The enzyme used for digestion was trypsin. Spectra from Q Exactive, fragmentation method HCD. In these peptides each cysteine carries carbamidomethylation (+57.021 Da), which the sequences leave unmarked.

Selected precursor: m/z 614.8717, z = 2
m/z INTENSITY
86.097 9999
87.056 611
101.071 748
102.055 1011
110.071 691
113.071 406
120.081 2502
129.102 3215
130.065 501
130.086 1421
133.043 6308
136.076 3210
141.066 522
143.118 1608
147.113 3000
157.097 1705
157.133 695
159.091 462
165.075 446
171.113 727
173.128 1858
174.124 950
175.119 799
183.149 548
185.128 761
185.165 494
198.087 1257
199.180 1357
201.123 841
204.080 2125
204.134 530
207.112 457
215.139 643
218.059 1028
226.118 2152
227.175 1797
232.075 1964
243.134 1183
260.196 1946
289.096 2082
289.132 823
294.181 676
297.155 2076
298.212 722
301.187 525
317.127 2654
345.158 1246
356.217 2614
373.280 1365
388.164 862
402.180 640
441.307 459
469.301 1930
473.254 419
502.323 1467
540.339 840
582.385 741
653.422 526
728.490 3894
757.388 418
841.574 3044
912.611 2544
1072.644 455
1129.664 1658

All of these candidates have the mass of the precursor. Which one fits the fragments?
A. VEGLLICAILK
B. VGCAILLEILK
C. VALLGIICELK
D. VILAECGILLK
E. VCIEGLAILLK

B. Matching b and y ions: 4 for A, 12 for B, 4 for C, 4 for D and 4 for E.

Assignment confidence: 0.99
Annotation: y1 (147.113) | y2 (260.196) | y3 (373.280) | y4 (502.323) | y6 (728.490) | y7 (841.574) | y8 (912.611) | y9 (1072.644) | y10 (1129.664) | b2 (157.097) | b3 (317.127) | b4 (388.164) | y1-NH3 (130.086) | a2 (129.102) | a3 (289.132) | int. AI-CO (157.133) | int. AI (185.128) | int. IL-CO (199.180) | int. CA-CO (204.080) | int. LE-CO (215.139) | int. GC (218.059) | int. IL (227.175) | int. CA (232.075) | int. LE (243.134) | int. GCA (289.096) | int. AIL (298.212) | int. CAI (345.158) | int. LLE (356.217) | int. GCAI (402.180) | int. ILLE (469.301) | Imm-L/I (86.097) | Imm-E (102.055) | Imm-C(cam) (133.043)